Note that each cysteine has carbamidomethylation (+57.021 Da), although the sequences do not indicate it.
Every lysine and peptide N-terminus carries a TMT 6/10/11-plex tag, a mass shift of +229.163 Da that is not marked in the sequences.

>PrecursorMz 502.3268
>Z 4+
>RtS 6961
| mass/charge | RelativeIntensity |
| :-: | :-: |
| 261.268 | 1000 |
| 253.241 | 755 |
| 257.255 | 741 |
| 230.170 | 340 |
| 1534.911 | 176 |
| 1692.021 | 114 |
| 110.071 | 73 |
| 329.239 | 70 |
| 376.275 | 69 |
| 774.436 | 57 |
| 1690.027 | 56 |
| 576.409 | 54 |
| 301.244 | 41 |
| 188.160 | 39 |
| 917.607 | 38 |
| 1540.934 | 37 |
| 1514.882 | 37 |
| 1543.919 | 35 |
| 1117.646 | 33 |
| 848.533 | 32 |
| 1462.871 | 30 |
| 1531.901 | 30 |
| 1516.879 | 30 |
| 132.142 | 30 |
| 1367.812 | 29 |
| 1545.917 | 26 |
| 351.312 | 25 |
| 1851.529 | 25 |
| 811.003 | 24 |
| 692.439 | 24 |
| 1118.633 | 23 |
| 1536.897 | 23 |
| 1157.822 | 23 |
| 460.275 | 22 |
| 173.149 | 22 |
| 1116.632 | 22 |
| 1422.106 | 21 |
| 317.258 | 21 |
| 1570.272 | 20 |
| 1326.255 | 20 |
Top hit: VMKDILDKK
Confidence: probable, 90%
Modified residues: only the fixed ones; Formula: C80[13C]16H168N16[15N]4O22S; Monoisotopic mass: 2005.2781 Da; Mass error: -0.0 ppm; Explained intensity: 13%; Neutral mass: 2005.278 Da; Residues the ladder does not order: K3-K8
Marked peaks: 376.275 [y1], 329.239 [b1], 460.275 [b2], 301.244 [a1], 230.170 [whole tag]

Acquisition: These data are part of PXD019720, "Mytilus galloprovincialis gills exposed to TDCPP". The sample under study is from Mytilus galloprovincialis. Experimental condition: run type: fraction series; material: gills; mixed conditions: control, solvent control (acetone) and TDCPP 10 µg/L at 7 and 28 days; extract: high pH reversed-phase peptide fraction; fraction: fraction 7. Cleaved with trypsin. Which instrument? LTQ Orbitrap Elite.